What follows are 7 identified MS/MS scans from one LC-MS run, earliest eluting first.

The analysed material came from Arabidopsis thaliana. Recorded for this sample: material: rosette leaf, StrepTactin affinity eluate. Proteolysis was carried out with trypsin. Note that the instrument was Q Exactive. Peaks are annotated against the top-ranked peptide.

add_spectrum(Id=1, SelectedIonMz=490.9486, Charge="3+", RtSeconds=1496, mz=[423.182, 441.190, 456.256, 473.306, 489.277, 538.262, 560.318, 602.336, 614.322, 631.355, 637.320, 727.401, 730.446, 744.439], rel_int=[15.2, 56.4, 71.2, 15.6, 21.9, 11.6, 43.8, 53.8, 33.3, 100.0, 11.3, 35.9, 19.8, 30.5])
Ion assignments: y4 489.277; y5 +A 560.318; y6 +A 631.355; y7 +I 744.439; b6 614.322; b7 +L 727.401
Top hit: GKDLAELIAAGREK (prob. 90%)
Bonds covered: 5 of 13; Neutral mass: 1469.824 Da

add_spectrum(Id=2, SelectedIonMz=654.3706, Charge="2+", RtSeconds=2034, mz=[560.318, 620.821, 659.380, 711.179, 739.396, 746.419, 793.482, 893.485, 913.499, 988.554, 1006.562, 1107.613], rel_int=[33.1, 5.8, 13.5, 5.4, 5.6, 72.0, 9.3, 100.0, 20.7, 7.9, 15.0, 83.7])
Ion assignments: y6 560.318; y7 +V 659.380; y8 +S 746.419; y9 +F 893.485; y10 +L 1006.562; y11 +T 1107.613; y10-18 988.554
Top hit: TVTLFSVGTGGIR (prob. 99%)
Bonds covered: 6 of 12; Neutral mass: 1306.727 Da

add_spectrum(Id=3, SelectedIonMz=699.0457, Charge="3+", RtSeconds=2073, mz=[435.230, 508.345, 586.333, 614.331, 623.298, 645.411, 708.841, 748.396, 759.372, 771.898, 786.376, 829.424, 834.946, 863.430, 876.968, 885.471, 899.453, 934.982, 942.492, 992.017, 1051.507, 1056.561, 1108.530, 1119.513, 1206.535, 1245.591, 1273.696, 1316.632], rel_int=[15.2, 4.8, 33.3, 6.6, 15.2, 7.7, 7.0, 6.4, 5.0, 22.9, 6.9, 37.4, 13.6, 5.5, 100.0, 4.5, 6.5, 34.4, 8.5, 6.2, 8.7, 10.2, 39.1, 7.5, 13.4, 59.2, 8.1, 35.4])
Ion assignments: y3 +PYR 435.230; y6 +DVV 748.396; y7 +D 863.430; y9 +TS 1051.507; y10 +G 1108.530; y11 +H 1245.591; y11(2+) 623.298; y12 +A 1316.632; y14(2+) +LL 771.898; y16(2+) +PI 876.968; int. PILLAH 645.411
Top hit: AASIPILLAHGTSDDVVPYR (prob. 90%)
Bonds covered: 9 of 19; Source protein: Alpha/beta-Hydrolases superfamily protein (At3g15650, F4J010); Taxon: Arabidopsis thaliana; Neutral mass: 2094.115 Da

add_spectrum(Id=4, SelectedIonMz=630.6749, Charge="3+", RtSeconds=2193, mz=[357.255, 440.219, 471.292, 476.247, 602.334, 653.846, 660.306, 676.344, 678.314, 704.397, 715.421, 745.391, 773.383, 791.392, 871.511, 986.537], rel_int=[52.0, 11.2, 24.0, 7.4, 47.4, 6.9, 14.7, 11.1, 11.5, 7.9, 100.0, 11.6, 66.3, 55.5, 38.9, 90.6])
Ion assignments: y3 +PLK 357.255; y4 +N 471.292; y5 +M 602.334; y6 +I 715.421; y8 +GV 871.511; y9 +D 986.537; b6 678.314; b7 +L 791.392; b4-18 440.219; b6-18 660.306; b7-18 773.383
Top hit: EAKEYGLIDGVIMNPLK (prob. 99%)
Bonds covered: 8 of 16; Neutral mass: 1889.003 Da

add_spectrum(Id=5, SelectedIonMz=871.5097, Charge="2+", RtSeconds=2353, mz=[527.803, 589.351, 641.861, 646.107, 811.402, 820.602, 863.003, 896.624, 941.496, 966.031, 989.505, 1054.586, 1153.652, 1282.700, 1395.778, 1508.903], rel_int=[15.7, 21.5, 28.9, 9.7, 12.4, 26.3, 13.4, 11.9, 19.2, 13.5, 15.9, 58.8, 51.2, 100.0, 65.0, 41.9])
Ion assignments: y5 589.351; b8 941.496; b9 +L 1054.586; b9(2+) 527.803; b10 +V 1153.652; b11 +E 1282.700; b11(2+) 641.861; b12 +L 1395.778; b7-17 811.402; prec-17(2+) 863.003
Top hit: EVITNRDILVELLSK (prob. 90%)
Bonds covered: 5 of 14; Neutral mass: 1741.005 Da

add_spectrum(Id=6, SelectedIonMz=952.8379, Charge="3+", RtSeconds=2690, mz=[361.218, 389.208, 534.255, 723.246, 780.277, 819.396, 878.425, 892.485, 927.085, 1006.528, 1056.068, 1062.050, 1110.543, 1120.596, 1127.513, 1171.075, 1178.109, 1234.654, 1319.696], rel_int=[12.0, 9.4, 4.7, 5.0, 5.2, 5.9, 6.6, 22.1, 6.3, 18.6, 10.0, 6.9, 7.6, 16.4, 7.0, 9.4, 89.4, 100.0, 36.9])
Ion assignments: y5 534.255; y8 +DAV 819.396; y16(2+) 892.485; y19(2+) +VID 1056.068; y20(2+) +E 1120.596; y21(2+) +D 1178.109; y22(2+) +I 1234.654; y24(2+) +GI 1319.696
Top hit: AFGIIDEVIDERPLELVKDAVGNESK (prob. 90%)
Bonds covered: 8 of 25; Neutral mass: 2855.492 Da

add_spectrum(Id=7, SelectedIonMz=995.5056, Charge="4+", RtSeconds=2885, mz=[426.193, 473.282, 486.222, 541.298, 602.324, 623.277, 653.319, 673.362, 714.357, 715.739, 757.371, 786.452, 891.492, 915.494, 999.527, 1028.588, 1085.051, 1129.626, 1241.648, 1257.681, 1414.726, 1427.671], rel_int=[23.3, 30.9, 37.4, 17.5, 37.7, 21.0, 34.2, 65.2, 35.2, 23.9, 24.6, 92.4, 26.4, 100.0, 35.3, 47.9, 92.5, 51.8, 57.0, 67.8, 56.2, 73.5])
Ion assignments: y4 473.282; y5 +E 602.324; y6 +A 673.362; y7 +I 786.452; y8 +E 915.494; y9 +L 1028.588; y10 +T 1129.626; y11 +Q 1257.681; b20(2+) 1085.051
Top hit: IGNNEITILVNDAEKNSDIDPQEAQQTLEIAEANLR (prob. 90%)
Bonds covered: 9 of 35; Source protein: ATP synthase epsilon chain, chloroplastic (atpE, P09468); Taxon: Arabidopsis thaliana; Neutral mass: 3977.993 Da